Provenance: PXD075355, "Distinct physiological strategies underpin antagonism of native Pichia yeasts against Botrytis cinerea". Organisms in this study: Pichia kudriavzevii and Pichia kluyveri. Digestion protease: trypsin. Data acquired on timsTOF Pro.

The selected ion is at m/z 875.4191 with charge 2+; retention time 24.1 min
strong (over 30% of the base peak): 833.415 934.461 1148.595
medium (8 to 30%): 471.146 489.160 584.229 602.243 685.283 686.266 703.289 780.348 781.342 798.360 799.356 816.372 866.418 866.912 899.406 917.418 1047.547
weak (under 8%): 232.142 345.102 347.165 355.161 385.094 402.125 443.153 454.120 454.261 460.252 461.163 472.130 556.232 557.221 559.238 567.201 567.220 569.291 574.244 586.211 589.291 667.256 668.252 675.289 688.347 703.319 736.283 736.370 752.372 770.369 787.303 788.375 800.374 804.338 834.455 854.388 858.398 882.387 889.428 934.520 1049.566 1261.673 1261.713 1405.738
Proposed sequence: NDDGSLTLTPFEIDGR
Reliability: secure, 99%
Next best: none
Modified residues: none | Elemental formula: C74H116N20O29 | Calculated mass: 1748.8217 Da | Error: +1.1 ppm | Bond coverage: 12 of 15 | Protein's organism: Pichia kluyveri | Neutral mass: 1748.824 Da | Stretches of unproven order: N1-D3, G15-R16
Peak identities: 232.14 (y2+), 347.17 (y3+), 460.25 (y4+), 589.29 (y5+), 736.37 (y6+), 833.42 (y7+), 934.46 (y8+), 1047.55 (y9+), 1148.60 (y10+), 1261.67 (y11+), 1405.74 (y13+), 345.10 (b3+), 402.13 (b4+), 489.16 (b5+), 602.24 (b6+), 703.29 (b7+), 816.37 (b8+), 917.42 (b9+), 752.37 (y14-NH3++), 385.09 (b4-NH3+), 471.15 (b5-H2O+), 472.13 (b5-NH3+), 584.23 (b6-H2O+), 685.28 (b7-H2O+), 686.27 (b7-NH3+), 798.36 (b8-H2O+), 799.36 (b8-NH3+), 899.41 (b9-H2O+), 461.16 (a5+), 574.24 (a6+), 675.29 (a7+), 788.38 (a8+), 889.43 (a9+), 866.42 (precursor-H2O++), 866.91 (precursor-NH3++)